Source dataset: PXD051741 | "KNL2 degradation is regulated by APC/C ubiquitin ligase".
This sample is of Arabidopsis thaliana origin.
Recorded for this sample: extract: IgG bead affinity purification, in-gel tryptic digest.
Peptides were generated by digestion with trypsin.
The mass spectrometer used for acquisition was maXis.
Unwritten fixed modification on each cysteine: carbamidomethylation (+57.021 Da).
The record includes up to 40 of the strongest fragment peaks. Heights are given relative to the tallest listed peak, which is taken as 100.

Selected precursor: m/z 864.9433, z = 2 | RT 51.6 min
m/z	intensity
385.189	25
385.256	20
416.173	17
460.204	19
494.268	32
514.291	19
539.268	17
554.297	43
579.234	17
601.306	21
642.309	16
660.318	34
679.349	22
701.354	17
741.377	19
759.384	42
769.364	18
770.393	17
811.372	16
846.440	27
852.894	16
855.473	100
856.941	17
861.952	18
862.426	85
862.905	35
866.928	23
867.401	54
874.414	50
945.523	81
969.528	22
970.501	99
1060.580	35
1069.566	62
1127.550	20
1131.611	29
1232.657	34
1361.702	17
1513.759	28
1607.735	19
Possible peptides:
1) SKDESLVDPLMELPR, 0.99
Theoretical neutral mass: 1727.8764 Da; Mass error: -2.5 ppm; Explained intensity: 40%; Bonds covered: 7 of 14; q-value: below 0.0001; Observed mass: 1727.872 Da
Annotated peaks:
385.256  y(3)
514.291  y(4)
855.473  y(7)
970.501  y(8)
1069.566  y(9)
1513.759  y(13)
460.204  b(4)
660.318  b(6)
759.384  b(7)
874.414  b(8)
642.309  b(6)-H2O
741.377  b(7)-H2O
769.364  b(14)-NH3++